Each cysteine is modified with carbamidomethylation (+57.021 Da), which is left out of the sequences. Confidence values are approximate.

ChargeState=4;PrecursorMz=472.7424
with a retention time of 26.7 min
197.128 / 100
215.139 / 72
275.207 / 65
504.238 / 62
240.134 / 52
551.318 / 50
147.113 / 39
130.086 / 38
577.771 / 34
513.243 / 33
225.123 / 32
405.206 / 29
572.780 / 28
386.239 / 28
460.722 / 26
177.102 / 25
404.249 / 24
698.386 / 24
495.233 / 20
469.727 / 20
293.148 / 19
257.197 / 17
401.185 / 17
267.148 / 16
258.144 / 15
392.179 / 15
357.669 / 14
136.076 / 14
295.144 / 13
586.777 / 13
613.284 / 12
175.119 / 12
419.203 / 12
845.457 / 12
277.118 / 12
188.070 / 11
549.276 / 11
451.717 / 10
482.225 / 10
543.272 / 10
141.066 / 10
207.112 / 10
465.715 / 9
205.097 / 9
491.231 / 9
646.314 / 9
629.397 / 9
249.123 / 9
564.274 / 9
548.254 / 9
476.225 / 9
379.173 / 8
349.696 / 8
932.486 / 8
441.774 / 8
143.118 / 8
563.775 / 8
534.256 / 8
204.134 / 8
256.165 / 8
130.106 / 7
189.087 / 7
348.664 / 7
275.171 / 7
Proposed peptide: ELGFDRHTSFFFEKK 99%
Mods: none; Elemental formula: C89H126N22O24; Mass error: +4.7 ppm; Intensity explained: 40%; Bond coverage: 8 of 14; Protein match: protein-glutamate O-methyltransferase (cheR, C7GDH8); Location: 246-260; Species: Roseburia intestinalis; Order not shown by the fragments: E1-L2, G3-T8
Peaks accounted for:
  147.11 y(1)
  275.21 y(2)
  404.25 y(3)
  551.32 y(4)
  698.39 y(5)
  349.70 y(5)^2
  845.46 y(6)
  932.49 y(7)
  549.28 y(13)^3
  130.09 y(1)-NH3
  257.20 y(2)-H2O
  386.24 y(3)-H2O
  225.12 b(2)-H2O
  419.20 b(7)-H2O^2
  469.73 b(8)-H2O^2
  513.24 b(9)-H2O^2
  586.78 b(10)-H2O^2
  215.14 a(2)
  476.23 int. GFDR

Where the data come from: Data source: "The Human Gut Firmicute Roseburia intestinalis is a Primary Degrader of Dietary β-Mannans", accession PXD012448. Biological source: Roseburia intestinalis L1-82. Sample conditions: strain: L1-82; genome: PRJNA30005; medium: YCFA with 0.5% glucose; time: mid-exponential phase. Proteolysis was carried out with trypsin. The spectra come from Q Exactive, and fragmentation was by HCD.